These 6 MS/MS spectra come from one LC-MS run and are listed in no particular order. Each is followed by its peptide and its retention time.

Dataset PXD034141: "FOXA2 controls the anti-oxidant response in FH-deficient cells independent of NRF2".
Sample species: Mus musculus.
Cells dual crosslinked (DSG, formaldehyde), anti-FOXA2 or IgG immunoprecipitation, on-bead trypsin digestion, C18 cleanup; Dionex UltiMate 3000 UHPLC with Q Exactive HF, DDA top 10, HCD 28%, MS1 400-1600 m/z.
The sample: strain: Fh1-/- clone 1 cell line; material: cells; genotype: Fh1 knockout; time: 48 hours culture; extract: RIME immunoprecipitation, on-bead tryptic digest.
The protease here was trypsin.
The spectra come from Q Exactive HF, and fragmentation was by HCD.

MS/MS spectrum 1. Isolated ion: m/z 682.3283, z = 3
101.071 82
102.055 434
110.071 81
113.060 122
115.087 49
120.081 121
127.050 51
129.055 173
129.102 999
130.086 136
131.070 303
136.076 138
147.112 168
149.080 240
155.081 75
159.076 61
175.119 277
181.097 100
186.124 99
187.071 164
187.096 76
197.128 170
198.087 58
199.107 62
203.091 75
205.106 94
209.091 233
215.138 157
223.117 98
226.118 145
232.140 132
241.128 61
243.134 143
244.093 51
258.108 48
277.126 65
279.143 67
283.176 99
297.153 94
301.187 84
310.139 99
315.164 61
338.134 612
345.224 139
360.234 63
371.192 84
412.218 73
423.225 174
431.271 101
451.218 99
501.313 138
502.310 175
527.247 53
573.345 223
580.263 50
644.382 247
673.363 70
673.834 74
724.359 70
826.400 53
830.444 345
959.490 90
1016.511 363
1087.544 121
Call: EPELETTGTAGEGEAAAAGKR
Assignment confidence: 99%
Peak identities:
102.055: a1
175.119: y1
199.107: a2
209.091: b2-H2O
244.093: int GEG
258.108: int AGE
338.134: b3-H2O
360.234: y3
431.271: y4
451.218: b4-H2O
502.310: y5
573.345: y6
580.263: b5-H2O
644.382: y7
673.834: y15++
724.359: y16++
830.444: y9
959.490: y10
1016.511: y11
1087.544: y12
Elution time: 35.2 minutes

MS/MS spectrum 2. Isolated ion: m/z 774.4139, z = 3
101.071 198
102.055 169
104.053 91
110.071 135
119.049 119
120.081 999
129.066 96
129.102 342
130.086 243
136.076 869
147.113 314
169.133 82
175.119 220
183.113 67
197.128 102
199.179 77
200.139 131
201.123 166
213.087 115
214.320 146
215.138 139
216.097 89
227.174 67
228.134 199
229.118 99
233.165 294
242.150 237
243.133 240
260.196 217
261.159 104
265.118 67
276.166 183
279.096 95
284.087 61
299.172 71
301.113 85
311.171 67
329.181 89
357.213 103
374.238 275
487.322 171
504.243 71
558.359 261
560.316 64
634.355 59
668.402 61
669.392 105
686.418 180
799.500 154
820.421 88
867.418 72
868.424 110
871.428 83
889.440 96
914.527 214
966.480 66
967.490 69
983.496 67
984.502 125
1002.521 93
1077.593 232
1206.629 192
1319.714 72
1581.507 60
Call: LFSAGLNGEILEYDLQALNIK
Assignment confidence: 99%
Peak identities:
101.071: immonium Q
102.055: immonium E
120.081: immonium F
129.066: int AG
129.102: y1-H2O
130.086: y1-NH3
136.076: immonium Y
147.113: y1
199.179: int IL-CO
200.139: int LN-CO
201.123: int DL-CO
215.138: int EI-CO
216.097: int SAG
227.174: int IL
228.134: int LN
229.118: int DL
233.165: a2
242.150: int LQ
243.133: int EI
260.196: y2
261.159: b2
279.096: int YD
299.172: int ALN
301.113: int NGE
329.181: int SAGL
357.213: y3-NH3
374.238: y3
487.322: y4
558.359: y5
669.392: y6-NH3
686.418: y6
799.500: y7
871.428: b9-H2O
889.440: b9
914.527: y8
1002.521: b10
1077.593: y9
1206.629: y10
1319.714: y11
Elution time: 89.4 minutes

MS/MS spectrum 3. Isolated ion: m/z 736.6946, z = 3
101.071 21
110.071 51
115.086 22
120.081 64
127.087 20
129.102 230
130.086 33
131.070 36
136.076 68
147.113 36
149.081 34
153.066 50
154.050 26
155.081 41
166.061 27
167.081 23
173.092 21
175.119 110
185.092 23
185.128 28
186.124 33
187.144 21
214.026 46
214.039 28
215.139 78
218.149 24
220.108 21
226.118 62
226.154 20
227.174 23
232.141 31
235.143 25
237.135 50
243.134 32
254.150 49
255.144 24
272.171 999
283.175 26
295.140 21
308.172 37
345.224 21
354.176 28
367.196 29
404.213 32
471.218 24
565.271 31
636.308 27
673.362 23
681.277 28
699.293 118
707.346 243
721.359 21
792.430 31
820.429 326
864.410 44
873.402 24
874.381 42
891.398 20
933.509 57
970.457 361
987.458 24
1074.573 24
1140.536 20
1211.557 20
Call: VHAQEAAIIASM(+15.99)PGAQETDPR
Assignment confidence: 99%
Peak identities:
101.071: immonium Q
110.071: immonium H
127.087: int PG-CO
155.081: int PG
175.119: y1
185.128: int AI
226.118: int PGA
227.174: int II
237.135: b2
255.144: y2-NH3
272.171: y2
308.172: b3
354.176: b7++
471.218: y4-NH3
565.271: b5
636.308: b6
707.346: b7
792.430: a8
820.429: b8
873.402: y8
933.509: b9
970.457: y9
1211.557: y12-CH4SO
Elution time: 39.5 minutes

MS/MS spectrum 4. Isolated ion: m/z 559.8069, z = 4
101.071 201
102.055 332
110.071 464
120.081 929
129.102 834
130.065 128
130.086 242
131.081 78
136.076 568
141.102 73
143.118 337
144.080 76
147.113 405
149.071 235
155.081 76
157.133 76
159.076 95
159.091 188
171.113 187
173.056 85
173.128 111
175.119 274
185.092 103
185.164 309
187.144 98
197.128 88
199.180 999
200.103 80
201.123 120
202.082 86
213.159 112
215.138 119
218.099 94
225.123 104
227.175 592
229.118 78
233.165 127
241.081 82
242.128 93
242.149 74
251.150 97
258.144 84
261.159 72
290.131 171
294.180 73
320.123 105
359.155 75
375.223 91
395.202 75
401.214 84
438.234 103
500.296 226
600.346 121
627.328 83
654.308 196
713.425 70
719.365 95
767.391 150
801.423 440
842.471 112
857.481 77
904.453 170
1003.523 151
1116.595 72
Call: LLVASNQGSLHIVHLSEGSFK
Assignment confidence: 99%
Peak identities:
101.071: immonium Q
102.055: immonium E
110.071: immonium H
120.081: immonium F
129.102: y1-H2O
130.086: y1-NH3
147.113: y1
199.180: a2
227.175: b2
258.144: int VAS
294.180: y2
395.202: int GSLH
438.234: y4
627.328: y11++
654.308: y6
767.391: y7
904.453: y8
1003.523: y9
1116.595: y10
Elution time: 53.7 minutes

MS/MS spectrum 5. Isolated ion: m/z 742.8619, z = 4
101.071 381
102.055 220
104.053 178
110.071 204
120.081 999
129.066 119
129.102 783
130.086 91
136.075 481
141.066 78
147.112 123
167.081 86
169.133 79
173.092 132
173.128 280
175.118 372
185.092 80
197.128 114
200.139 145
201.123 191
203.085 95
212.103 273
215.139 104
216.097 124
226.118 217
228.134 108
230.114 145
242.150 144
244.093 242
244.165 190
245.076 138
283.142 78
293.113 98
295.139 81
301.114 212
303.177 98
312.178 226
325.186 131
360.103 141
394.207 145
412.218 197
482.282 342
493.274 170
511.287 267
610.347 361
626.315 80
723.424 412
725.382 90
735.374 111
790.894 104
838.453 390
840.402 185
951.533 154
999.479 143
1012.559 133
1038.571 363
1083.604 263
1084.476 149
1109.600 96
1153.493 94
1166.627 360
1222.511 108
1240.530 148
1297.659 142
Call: VPQSVVDDEDSSLQTAMGASLDLQGLHR
Assignment confidence: 99%
Peak identities:
101.071: immonium Q
102.055: immonium E
104.053: immonium M
110.071: immonium H
129.066: int GA
169.133: a2
173.092: int TA
173.128: int SL-CO
175.118: y1
197.128: b2
201.123: int SL
203.085: int AM
212.103: int QT-H2O
216.097: int QS
226.118: int PQ
230.114: int QT
242.150: int LQ
245.076: int DE
312.178: y2
325.186: b3
360.103: int DDE
394.207: b4-H2O
412.218: b4
482.282: y4
493.274: b5-H2O
511.287: b5
610.347: b6
626.315: int PQSVVD
723.424: y6
725.382: b7
735.374: y14++
790.894: y15-NH3++
838.453: y7
840.402: b8
951.533: y8
1038.571: y9
1084.476: b10
1109.600: y10
1153.493: b11-H2O
1166.627: y11
1240.530: b12-H2O
1297.659: y12
Elution time: 70.6 minutes

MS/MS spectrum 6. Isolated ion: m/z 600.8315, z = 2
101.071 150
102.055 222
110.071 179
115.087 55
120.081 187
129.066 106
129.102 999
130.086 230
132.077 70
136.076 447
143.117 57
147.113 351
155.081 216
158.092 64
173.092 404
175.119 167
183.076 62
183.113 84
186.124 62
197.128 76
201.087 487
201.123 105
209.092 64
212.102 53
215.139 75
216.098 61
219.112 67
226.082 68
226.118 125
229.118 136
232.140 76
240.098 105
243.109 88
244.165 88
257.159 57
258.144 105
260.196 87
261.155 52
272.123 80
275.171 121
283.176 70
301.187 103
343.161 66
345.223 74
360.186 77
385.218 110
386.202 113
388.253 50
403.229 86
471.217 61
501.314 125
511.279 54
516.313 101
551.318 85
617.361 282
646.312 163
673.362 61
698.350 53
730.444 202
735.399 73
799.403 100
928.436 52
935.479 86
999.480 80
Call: LDNQLTIQQK
Assignment confidence: 99%
Peak identities:
101.071: immonium Q
129.102: y1-H2O
130.086: y1-NH3
147.113: y1
201.123: a2
229.118: b2
257.159: y2-H2O
258.144: y2-NH3
275.171: y2
343.161: b3
385.218: y3-H2O
386.202: y3-NH3
403.229: y3
471.217: b4
516.313: y4
617.361: y5
730.444: y6
Elution time: 35.2 minutes